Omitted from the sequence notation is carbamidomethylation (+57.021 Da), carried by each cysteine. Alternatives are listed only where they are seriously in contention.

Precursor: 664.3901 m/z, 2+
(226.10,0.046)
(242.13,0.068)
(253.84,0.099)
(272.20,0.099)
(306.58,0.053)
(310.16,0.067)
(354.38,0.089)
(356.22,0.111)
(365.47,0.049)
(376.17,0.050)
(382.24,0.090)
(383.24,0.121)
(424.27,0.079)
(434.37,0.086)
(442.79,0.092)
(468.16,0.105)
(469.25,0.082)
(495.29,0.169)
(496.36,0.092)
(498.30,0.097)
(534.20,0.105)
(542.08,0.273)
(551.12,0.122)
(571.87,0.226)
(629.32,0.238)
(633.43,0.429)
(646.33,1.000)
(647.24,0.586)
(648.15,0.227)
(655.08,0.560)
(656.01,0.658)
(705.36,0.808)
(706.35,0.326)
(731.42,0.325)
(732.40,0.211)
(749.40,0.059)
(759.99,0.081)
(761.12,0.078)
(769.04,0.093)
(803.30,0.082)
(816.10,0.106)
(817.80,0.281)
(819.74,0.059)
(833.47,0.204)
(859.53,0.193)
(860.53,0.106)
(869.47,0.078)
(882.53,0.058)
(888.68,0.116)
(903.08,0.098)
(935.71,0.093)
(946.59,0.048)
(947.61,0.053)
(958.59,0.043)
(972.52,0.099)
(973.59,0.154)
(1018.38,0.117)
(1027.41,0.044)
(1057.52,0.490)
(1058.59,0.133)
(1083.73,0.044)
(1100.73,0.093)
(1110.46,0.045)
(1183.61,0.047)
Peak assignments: 705.36 (y6) | 655.08 (parent-H2O^2+) | 706.35 (y6 isotope) | 833.47 (y7) | 495.29 (b4) | 534.20 (y4-NH3) | 382.24 (b3) | 310.16 (y2) | 749.40 (a7) | 946.59 (y8) | 226.10 (a2)
Match: (+26.02)-LNQLKPGLQYK
Estimated confidence: likely
Competing matches: none

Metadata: This one is from Homo sapiens. Sample conditions: strain: MCF-7; material: cells; extract: immunoprecipitate, in-gel trypsin digest. The protease used was trypsin. The fragment scans are low resolution (about ±0.5 m/z).